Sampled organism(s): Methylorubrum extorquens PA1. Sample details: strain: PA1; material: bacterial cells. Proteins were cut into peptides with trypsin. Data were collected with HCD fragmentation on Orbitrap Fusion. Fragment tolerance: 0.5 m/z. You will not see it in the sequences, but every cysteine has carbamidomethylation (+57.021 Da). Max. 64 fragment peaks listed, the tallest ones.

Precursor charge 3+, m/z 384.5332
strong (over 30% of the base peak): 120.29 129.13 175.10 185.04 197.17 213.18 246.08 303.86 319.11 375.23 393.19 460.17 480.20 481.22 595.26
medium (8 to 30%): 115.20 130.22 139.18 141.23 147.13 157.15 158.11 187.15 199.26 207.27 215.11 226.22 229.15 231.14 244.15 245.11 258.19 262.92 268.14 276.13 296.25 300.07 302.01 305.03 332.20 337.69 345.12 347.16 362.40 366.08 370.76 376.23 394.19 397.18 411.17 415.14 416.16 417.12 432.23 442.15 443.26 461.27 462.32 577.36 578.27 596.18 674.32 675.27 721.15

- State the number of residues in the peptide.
  A total of 10 residues.

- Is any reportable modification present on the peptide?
  No, there is none to report.

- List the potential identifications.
  * KFPSPDSFAR, probability 0.99

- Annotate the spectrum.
  y1+ (175.10); b3++ (187.15); y3++ (197.17); y2+ (246.08); b2+ (276.13); y3-H2O+ (375.23); y3+ (393.19); a4+ (432.23); b4+ (460.17); y4+ (480.20); y4+ iso1 (481.22); y5+ (595.26); y5+ iso1 (596.18)